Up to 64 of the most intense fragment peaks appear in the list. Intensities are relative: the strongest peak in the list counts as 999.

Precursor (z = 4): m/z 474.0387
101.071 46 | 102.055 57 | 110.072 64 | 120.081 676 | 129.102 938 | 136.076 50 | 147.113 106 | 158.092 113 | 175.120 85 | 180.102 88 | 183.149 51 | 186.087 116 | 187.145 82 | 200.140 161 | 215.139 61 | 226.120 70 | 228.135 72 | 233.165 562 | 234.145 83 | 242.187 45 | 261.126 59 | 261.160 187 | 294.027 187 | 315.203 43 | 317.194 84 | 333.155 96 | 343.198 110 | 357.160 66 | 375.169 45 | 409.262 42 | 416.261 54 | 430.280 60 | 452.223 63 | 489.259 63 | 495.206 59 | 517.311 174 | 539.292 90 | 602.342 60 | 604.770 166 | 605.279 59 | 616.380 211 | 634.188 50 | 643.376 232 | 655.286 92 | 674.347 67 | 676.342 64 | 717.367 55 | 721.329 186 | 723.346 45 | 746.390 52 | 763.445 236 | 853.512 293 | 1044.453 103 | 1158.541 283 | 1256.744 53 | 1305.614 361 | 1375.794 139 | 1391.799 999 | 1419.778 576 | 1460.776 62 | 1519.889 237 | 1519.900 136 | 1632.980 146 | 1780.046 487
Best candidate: IFIKPNAQKPLPQALSK (almost certain, 99%)
Share of listed intensity explained: 48%; Backbone bonds with an ion: 8 of 16; Protein match: Exosome complex component 10 (EXOSC10, Q01780); Organism: Homo sapiens; Neutral mass: 1892.126 Da; Stretches of unproven order: P5-K9, P10-L11, P12-L15
Fragment ions:
- immonium Q, 101.071
- immonium F, 120.081
- y1-18, 129.102
- y1, 147.113
- a2, 233.165
- y2, 234.145
- b2, 261.160
- internal-PNAQK, 539.292
- y6, 643.376
- y8, 853.512
- y13, 1391.799
- y14, 1519.900
- y15, 1632.980
- y16, 1780.046

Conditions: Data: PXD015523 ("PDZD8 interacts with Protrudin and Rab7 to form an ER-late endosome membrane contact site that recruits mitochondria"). The sample derives from Homo sapiens. Sample details: strain: HCT116; material: cells; treatment: DSP crosslinking; extract: immunoprecipitation, on-bead tryptic digest. Digested with trypsin. The data come from Q Exactive Plus. Processing: isotope clusters collapsed and converted to charge 1; other peaks left as measured.